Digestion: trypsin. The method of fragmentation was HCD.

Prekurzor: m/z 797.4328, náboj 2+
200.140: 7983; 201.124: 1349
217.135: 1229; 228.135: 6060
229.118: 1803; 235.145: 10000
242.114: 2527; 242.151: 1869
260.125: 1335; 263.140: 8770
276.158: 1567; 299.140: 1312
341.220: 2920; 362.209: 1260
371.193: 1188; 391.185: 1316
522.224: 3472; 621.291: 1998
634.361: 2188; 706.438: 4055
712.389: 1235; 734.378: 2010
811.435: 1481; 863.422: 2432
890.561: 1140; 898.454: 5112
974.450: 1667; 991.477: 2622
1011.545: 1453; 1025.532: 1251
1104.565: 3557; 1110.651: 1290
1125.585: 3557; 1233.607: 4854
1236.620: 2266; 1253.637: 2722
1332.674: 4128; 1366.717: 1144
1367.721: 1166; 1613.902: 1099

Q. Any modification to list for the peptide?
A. None to report.

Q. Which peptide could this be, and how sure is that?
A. NLIQNISTFDSTLK, probability 99%

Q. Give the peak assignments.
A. 200.140: a2, 228.135: b2, 341.220: b3, 811.435: y7, 898.454: y8, 1011.545: y9, 1125.585: y10, 1233.607: b11, 1236.620: y11-NH3, 1253.637: y11, 1366.717: y12, 1367.721: y12 isotope
Likely co-fragmented peptide: VYVELQELVMDEK (2+), giving 263.140: b2, 276.158: y2, 362.209: b3, 391.185: y3, 522.224: y4, 621.291: y5, 734.378: y6, 863.422: y7, 991.477: y8, 1104.565: y9, 1332.674: y11